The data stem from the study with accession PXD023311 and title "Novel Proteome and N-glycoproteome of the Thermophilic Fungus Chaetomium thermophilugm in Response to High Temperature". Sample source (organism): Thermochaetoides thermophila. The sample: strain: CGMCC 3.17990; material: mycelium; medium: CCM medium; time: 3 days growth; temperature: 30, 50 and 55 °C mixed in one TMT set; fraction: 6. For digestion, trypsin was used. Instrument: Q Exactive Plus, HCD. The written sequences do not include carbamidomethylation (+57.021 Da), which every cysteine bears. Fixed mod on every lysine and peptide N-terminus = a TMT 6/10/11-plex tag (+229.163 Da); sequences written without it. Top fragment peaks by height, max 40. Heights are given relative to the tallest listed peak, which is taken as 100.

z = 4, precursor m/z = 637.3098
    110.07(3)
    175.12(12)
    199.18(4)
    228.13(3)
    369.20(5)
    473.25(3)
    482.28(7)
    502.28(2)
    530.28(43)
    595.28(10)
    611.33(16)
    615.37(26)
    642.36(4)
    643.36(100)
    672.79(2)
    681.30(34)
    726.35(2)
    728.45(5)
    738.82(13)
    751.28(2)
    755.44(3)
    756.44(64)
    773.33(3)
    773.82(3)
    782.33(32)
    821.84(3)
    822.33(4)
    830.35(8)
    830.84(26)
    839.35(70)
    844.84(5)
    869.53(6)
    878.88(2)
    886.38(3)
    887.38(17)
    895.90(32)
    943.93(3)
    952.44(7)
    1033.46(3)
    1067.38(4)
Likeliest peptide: GEGGILLNSDGDRFCDELGHR
Estimated confidence: confident
Competing matches: none
Bonds covered: 16 of 20 | From protein: fumarate reductase (NADH) (CTHT_0054940, G0SBV6) | Residues: 273-293 | Measured neutral mass: 2545.210 Da | Order taken from the database: G1-G3, G11-D12, G19-H20
Annotated peaks: imm. H 110.07 | y_1 175.12 | int. LN 228.13 | y_3 369.20 | b_3 473.25 | y_4 482.28 | a_4 502.28 | b_4 530.28 | y_9^2 595.28 | y_5 611.33 | a_5 615.37 | b_5 643.36 | y_11-NH3^2 672.79 | y_11^2 681.30 | y_6 726.35 | a_6 728.45 | y_12^2 738.82 | b_6 756.44 | y_13-H2O^2 773.33 | y_13-NH3^2 773.82 | y_13^2 782.33 | y_14-H2O^2 830.35 | y_14-NH3^2 830.84 | y_14^2 839.35 | b_7 869.53 | y_7 886.38 | y_15-NH3^2 887.38 | y_15^2 895.90 | y_16-NH3^2 943.93 | y_16^2 952.44 | y_8 1033.46